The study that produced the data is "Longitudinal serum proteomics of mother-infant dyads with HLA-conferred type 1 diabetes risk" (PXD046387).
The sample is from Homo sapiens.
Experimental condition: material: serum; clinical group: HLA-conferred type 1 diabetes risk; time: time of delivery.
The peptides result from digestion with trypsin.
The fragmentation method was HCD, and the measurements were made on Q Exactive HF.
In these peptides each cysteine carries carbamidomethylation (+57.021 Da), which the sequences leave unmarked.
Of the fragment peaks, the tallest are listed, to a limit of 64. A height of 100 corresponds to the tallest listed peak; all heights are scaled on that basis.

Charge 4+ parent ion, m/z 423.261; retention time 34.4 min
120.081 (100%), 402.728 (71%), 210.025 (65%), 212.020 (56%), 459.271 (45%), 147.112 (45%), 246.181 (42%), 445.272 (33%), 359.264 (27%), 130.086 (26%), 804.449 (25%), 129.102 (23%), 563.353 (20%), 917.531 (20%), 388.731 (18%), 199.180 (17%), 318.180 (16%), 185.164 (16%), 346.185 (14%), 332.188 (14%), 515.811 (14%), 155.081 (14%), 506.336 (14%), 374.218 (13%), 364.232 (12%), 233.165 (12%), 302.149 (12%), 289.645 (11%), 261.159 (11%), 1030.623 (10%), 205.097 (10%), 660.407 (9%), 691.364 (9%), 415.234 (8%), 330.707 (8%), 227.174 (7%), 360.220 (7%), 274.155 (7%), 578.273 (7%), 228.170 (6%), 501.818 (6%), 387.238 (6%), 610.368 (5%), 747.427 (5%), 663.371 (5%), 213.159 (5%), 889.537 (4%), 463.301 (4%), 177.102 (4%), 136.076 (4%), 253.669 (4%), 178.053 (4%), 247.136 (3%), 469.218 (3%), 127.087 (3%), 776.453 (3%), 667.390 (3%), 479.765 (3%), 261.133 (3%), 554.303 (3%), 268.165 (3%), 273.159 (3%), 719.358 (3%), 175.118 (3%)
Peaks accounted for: y1 +K 147.112, y2 +V 246.181, y3 +L 359.264, y4 +F 506.336, y4^2+ 253.669, y5 +G 563.353, y6 +P 660.407, y6^2+ 330.707, b2 +IL 227.174, b3 +H 364.232, b4 +V 463.301, b5 +F 610.368, b6 +H 747.427, b6^2+ 374.218, b7 +G 804.449, b7^2+ 402.728, b8 +L 917.531, b8^2+ 459.271, b9 +L 1030.623, b9^2+ 515.811, y1-18 129.102, y1-17 130.086, y2-18 228.170, a2 199.180, a7 776.453, a8 889.537, int(PG-28) 127.087, int(PG) 155.081, int(GF-28) 177.102, int(LV-28) 185.164, int(GF) 205.097, int(LV) 213.159, int(FL-28) 233.165, int(FL) 261.159, int(LPG) 268.165, int(PGF) 302.149, int(GFL) 318.180, int(LPGF) 415.234, imm(F) 120.081
Peptide matches:
1. ILHVFHGLLPGFLVK (prob. 0.99)
Formula: C85H132N20O16; Bonds covered: 13 of 14; Source protein: Proprotein convertase subtilisin/kexin type 9 (PCSK9, Q8NBP7); Measured neutral mass: 1689.015 Da; Stretches of unproven order: none